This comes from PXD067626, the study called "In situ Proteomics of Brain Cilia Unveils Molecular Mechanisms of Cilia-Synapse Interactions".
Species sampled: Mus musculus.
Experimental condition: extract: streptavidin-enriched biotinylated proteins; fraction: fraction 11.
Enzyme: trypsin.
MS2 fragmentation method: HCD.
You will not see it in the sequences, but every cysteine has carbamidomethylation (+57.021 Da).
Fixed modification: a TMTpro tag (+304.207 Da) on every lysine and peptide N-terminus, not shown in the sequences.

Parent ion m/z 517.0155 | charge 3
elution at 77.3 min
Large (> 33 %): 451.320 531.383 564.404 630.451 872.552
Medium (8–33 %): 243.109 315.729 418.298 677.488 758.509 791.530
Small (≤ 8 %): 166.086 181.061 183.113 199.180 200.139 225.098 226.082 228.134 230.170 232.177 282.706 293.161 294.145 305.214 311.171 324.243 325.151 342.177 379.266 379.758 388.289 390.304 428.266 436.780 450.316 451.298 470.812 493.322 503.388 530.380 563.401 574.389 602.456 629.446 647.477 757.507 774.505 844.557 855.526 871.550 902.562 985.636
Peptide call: LLVQNILK
Chance of being right: 0.99
Molecular formula: C60[13C]14H131N13[15N]4O17
Theoretical neutral mass: 1548.0260 Da
Intensity explained: 85%
Cleavages seen: 7 of 7
Peaks accounted for:
m/z 200.139: internal VQ-CO
m/z 228.134: internal VQ
m/z 243.109: internal QN
m/z 282.706: y2++
m/z 305.214: cleaved tag
m/z 342.177: internal VQN
m/z 390.304: a1
m/z 418.298: b1
m/z 451.320: y1
m/z 503.388: a2
m/z 531.383: b2
m/z 564.404: y2
m/z 602.456: a3
m/z 630.451: b3
m/z 677.488: y3
m/z 758.509: b4
m/z 774.505: y4-NH3
m/z 791.530: y4
m/z 844.557: a5
m/z 855.526: b5-NH3
m/z 872.552: b5
m/z 902.562: y5-NH3
m/z 985.636: b6